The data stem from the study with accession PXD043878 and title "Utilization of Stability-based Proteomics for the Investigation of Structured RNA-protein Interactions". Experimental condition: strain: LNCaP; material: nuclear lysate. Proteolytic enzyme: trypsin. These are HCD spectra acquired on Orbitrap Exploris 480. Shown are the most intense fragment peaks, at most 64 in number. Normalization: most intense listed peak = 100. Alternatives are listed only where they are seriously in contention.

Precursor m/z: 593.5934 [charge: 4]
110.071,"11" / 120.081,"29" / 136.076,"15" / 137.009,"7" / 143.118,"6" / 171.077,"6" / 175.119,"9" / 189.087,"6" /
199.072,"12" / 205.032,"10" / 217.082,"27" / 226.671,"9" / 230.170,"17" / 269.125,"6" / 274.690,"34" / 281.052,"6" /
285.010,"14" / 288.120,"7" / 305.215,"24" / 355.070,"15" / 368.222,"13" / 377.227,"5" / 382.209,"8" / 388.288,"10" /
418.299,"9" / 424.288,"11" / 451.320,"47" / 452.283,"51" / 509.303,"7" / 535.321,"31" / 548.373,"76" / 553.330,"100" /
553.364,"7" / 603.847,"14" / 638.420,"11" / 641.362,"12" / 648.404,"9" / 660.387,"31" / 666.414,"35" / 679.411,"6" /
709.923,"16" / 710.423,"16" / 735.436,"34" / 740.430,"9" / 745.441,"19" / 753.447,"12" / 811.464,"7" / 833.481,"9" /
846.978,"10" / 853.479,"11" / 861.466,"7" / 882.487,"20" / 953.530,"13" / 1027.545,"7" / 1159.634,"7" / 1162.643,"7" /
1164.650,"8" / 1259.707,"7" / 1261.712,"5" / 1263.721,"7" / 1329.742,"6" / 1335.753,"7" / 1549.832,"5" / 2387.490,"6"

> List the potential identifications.
[+304.2071]-FTISEAVLERLEMPK[+304.2071]
Estimated confidence: firm

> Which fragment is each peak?
451.320: y1 +K[+304.2071] | 548.373: y2 +P | 274.690: y2++ | 679.411: y3 +M | 603.847: y7++ | 660.387: y8++ +L | 709.923: y9++ +V | 745.441: y10++ +A | 853.479: y12++ +SE | 452.283: b1 +[+304.2071]-F | 553.330: b2 +T | 666.414: b3 +I | 753.447: b4 +S | 882.487: b5 +E | 953.530: b6 +A | 846.978: b12++ | 535.321: b2-H2O | 648.404: b3-H2O | 735.436: b4-H2O | 424.288: a1 | 638.420: a3 | 189.087: SE-CO internal | 199.072: SE-H2O internal | 217.082: SE internal | 288.120: SEA internal | 120.081: immonium F | 305.215: intact tag | 710.423: y9++ 13C

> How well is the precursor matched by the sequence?
Error in ppm: -1.4 (calculated m/z 593.5942).